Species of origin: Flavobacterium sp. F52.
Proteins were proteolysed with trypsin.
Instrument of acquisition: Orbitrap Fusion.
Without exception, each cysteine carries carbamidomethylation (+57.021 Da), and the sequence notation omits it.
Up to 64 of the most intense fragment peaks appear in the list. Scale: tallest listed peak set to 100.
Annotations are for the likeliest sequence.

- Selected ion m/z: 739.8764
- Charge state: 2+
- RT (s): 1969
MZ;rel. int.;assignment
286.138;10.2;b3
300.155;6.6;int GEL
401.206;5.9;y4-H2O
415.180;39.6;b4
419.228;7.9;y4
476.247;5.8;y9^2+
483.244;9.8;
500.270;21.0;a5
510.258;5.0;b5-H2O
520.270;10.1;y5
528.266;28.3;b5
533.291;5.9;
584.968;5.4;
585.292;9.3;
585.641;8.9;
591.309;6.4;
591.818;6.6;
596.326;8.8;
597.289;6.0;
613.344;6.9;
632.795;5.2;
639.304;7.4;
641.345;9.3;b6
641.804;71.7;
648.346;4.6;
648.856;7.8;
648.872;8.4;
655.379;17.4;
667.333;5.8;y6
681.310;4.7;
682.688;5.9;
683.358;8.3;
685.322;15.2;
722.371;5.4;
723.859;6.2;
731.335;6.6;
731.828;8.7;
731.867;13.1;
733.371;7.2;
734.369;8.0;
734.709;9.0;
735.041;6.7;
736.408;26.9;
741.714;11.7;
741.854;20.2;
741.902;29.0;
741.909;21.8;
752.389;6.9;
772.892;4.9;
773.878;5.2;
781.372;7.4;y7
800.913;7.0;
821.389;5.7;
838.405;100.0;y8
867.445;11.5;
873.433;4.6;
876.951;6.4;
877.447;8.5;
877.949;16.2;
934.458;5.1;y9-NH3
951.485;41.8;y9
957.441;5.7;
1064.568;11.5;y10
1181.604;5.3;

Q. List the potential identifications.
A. LDGELIGNFTSQGK, probability 99%